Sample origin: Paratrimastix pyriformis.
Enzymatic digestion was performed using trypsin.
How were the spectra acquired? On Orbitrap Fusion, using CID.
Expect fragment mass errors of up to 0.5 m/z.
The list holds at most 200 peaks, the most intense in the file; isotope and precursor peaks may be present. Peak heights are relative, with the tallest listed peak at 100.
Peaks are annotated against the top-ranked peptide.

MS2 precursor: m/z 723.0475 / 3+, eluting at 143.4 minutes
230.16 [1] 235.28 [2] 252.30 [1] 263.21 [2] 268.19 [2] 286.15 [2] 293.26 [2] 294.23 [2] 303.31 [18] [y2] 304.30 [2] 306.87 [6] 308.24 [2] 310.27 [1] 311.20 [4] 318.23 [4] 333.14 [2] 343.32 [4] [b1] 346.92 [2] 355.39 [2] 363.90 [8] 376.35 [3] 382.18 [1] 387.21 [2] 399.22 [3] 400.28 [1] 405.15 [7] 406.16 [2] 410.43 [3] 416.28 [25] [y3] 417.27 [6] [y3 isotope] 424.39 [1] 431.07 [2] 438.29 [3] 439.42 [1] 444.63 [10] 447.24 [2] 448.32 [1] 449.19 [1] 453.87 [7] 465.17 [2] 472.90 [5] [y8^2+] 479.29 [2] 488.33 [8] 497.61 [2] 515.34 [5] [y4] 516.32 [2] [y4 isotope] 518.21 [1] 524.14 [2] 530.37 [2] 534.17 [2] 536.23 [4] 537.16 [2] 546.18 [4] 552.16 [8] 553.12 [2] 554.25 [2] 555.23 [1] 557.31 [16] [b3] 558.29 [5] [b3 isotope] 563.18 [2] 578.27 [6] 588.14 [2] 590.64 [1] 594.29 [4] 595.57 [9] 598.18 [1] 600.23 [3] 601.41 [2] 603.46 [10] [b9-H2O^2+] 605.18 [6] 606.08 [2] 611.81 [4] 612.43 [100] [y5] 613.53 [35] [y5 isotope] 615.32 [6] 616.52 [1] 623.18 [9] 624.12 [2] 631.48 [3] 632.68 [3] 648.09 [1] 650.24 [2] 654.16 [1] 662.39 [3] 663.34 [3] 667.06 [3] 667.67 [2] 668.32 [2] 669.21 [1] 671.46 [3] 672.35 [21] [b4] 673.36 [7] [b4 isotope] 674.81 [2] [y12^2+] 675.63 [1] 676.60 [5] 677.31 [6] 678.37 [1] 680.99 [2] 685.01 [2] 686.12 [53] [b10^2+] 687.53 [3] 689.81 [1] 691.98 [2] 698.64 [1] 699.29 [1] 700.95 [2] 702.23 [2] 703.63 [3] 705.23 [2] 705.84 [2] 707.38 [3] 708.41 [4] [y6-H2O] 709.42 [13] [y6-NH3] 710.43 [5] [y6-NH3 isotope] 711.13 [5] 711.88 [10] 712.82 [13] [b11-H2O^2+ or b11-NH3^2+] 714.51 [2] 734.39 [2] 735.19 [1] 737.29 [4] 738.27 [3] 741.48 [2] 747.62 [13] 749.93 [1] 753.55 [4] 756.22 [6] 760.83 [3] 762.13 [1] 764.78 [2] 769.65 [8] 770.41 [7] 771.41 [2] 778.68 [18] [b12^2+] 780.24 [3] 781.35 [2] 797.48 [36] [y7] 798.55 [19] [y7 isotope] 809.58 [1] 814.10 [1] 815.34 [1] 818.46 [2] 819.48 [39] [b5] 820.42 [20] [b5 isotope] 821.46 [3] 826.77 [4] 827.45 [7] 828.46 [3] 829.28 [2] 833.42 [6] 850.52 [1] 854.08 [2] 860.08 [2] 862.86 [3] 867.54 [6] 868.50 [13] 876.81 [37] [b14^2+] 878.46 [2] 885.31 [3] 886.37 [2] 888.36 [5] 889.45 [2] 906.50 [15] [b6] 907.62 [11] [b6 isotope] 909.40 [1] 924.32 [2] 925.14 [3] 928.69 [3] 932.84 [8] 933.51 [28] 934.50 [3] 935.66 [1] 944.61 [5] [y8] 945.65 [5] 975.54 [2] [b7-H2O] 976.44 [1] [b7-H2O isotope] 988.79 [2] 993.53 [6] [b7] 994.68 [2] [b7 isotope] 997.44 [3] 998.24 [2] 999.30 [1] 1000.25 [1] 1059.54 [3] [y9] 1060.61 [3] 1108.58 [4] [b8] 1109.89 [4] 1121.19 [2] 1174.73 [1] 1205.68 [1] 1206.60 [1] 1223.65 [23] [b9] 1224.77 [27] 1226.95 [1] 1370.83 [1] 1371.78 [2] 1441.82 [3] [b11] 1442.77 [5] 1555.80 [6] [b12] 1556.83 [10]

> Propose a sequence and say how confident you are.
(tmt)-LTIDFSSDDFANPVIQR
Probability: 0.99

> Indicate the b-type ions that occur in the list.
b1, b3, b4, b5, b6, b7, b8, b9, b10, b11, b12 and b14.

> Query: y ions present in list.
y2, y3, y4, y5, y7, y8, y9 and y12.

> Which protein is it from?
X-ray repair cross-complementing protein 5 (PAPYR_2269, A0ABQ8UV38), residues 531 to 547.